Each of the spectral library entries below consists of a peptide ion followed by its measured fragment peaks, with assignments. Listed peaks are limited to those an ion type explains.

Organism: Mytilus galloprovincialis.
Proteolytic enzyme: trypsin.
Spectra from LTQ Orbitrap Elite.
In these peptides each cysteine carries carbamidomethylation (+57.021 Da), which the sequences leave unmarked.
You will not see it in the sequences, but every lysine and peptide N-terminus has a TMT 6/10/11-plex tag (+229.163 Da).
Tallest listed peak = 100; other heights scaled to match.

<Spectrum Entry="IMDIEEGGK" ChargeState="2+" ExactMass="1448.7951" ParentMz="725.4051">
<MZ>230.170 315.259 343.254 376.276 433.296 474.295 490.318 589.322 619.362 702.405 748.410 803.452 831.448 861.489 932.502 960.484 976.510 1107.552</MZ>
<rel>100 16 28 18 5 11 19 69 15 14 18 8 13 20 6 7 16 33</rel>
<ann>"intact tag" "a1" "b1" "y1" "y2" "b2" "y3" "b3" "y4" "b4" "y5" "a5" "b5" "y6" "a6" "b6" "y7" "y8"</ann>
</Spectrum>
Reliability: confident

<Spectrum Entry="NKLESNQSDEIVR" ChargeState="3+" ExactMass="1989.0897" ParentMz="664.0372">
<MZ>175.119 230.171 344.213 387.271 516.315 718.377 846.432 943.599 960.466 1047.506 1176.546</MZ>
<rel>80 87 19 25 100 28 26 14 15 79 56</rel>
<ann>"y1" "intact tag" "b1" "y3" "y4" "y6" "y7" "b4" "y8" "y9" "y10"</ann>
</Spectrum>
Reliability: confident

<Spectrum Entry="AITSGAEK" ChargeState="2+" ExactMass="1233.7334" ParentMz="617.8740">
<MZ>230.169 273.212 301.207 376.275 386.295 414.291 487.306 505.316 515.338 576.352 602.370 633.375 659.392 702.433 720.406 730.429 821.458 831.471 859.465 934.543 1234.739</MZ>
<rel>100 12 28 24 5 13 2 5 8 4 7 7 9 3 13 8 22 3 8 10 17</rel>
<ann>"intact tag" "a1" "b1" "y1" "a2" "b2" "y2-H2O" "y2" "b3" "y3" "b4" "y4" "b5" "a6" "y5" "b6" "y6" "a7" "b7" "y7" "precursor"</ann>
</Spectrum>
Reliability: confident